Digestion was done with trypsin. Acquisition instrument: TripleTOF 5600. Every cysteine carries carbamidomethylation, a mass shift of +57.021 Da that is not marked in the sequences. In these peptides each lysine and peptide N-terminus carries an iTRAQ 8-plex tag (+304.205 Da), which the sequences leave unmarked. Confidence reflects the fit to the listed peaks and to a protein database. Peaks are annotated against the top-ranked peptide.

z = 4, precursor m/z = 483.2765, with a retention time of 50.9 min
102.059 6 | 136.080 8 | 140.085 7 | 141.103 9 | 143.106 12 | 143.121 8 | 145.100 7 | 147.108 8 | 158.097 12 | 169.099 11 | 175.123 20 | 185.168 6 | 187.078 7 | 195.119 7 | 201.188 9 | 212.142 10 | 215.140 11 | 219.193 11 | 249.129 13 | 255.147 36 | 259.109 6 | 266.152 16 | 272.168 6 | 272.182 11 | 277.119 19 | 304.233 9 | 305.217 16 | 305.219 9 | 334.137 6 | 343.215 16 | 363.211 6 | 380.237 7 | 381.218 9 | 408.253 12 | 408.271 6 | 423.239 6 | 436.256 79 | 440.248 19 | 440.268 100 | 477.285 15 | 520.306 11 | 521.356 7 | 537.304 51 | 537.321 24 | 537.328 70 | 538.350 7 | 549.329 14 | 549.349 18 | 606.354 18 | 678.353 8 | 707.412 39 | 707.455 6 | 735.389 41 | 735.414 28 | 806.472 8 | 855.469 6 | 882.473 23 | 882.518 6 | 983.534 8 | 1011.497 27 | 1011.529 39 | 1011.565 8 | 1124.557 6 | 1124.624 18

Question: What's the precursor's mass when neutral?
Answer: The expression (m/z − 1.00728) × 4 evaluates to 1929.077 Da.

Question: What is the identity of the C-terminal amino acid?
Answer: Arginine (R)

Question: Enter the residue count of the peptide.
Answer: The peptide has 15 residues.

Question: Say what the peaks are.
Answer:
* 255.147 = y2-NH3
* 272.168 = y2
* 334.137 = internal GEF
* 343.215 = y3
* 408.253 = a1
* 423.239 = y4-NH3
* 436.256 = b1
* 440.268 = y4
* 537.321 = y5
* 549.329 = b2
* 606.354 = b3
* 707.412 = y7
* 735.389 = b4
* 806.472 = y8
* 882.473 = b5
* 1011.497 = b6

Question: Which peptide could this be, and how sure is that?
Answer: MLGEFELVGIPPAPR, 0.99